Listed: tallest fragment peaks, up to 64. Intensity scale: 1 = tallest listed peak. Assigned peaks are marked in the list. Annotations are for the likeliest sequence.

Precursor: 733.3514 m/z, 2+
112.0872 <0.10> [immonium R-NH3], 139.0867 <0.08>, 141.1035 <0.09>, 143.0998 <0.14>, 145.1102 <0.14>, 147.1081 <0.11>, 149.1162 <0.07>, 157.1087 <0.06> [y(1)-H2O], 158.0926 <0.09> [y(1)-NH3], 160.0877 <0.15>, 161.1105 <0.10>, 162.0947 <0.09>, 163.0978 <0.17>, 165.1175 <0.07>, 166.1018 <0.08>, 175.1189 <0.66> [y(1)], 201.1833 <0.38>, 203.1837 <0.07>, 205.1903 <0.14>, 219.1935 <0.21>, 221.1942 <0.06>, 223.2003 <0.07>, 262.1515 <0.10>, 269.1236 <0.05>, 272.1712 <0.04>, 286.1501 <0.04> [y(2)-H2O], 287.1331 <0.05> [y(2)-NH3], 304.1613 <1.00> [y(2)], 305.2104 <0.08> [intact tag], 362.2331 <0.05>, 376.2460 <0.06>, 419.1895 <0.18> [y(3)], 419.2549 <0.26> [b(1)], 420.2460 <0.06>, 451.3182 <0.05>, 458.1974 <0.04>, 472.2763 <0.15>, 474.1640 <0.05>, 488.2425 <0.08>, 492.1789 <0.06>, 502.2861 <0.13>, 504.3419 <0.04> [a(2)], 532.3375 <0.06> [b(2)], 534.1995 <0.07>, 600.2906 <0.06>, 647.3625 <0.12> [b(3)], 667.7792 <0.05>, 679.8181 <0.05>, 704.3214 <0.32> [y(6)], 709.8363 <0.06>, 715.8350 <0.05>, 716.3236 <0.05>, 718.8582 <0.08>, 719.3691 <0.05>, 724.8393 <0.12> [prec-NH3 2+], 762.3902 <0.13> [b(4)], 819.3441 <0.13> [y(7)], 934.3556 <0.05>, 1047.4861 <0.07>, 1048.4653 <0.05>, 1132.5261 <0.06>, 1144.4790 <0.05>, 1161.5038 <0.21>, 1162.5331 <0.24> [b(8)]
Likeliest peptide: (+304.21)-NLDDGLDDER [0.65] / (+304.21)-NLDDGIDDER [0.25]
Observed mass: 1464.688 Da

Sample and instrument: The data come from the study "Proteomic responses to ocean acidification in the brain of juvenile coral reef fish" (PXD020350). Sample from Acanthochromis polyacanthus. Sample conditions: material: whole brain; time: juvenile, 5 weeks old; extract: protein, tryptic peptides, SCX fractionated; mixed channels: control and elevated CO2 (short-term, long-term, inter-generational) for sensitive and tolerant parental phenotypes. The digesting enzyme was trypsin. What were the spectra measured on? Q Exactive HF.